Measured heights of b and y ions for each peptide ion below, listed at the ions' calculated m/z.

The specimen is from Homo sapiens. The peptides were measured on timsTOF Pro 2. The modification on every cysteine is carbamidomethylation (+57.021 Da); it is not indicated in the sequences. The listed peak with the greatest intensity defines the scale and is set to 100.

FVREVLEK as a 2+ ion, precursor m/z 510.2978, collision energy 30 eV
276.155 42 y_2
389.239 53 y_3
403.245 33 b_3
532.288 50 b_4
631.356 59 b_5
744.440 71 b_6
773.452 35 y_6
873.483 100 b_7

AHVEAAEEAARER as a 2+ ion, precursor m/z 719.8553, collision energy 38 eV
508.251 92 b_5
602.337 100 y_5
708.331 56 b_7
731.379 59 y_6
837.374 66 b_8
1131.539 28 y_10
1230.607 12 y_11

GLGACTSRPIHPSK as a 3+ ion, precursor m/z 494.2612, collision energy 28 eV
234.145 45 y_2
331.198 55 y_3
468.257 40 y_4
511.791 31 y_9^2
575.793 51 b_11^2
591.806 61 y_10^2
655.835 100 y_12^2
678.393 35 y_6
1022.574 31 y_9

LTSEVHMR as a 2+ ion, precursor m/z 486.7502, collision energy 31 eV
443.218 100 y_3
542.287 57 y_4
667.341 35 b_6
671.329 35 y_5
758.361 45 y_6
859.409 62 y_7

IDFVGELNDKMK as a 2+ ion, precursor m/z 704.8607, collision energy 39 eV
229.118 22 b_2
278.153 9 y_2
376.187 52 b_3
406.248 16 y_3
475.255 41 b_4
521.275 24 y_4
635.318 44 y_5
661.319 17 b_6
748.402 88 y_6
774.403 11 b_7
877.445 38 y_7
934.466 100 y_8
1003.473 8 b_9
1033.535 38 y_9
1131.568 22 b_10
1180.603 21 y_10
1262.609 14 b_11
1295.630 24 y_11

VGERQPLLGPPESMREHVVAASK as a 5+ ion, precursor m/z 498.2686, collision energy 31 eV
376.219 53 y_4
442.241 64 b_4
498.783 100 y_9^2
564.303 17 y_10^2
570.299 39 b_5
667.352 49 b_6
672.340 56 y_12^2
720.867 59 y_13^2
746.385 8 b_14^2
769.393 67 y_14^2
780.436 96 b_7
854.446 66 y_16^2
893.520 46 b_8
957.486 59 b_17^2
1343.674 53 y_12

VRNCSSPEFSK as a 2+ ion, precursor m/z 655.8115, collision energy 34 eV
510.256 66 y_4
607.309 100 y_5
704.314 95 b_6
781.373 50 y_7
930.410 10 b_8
1055.446 74 y_9
1077.478 51 b_9
1164.510 73 b_10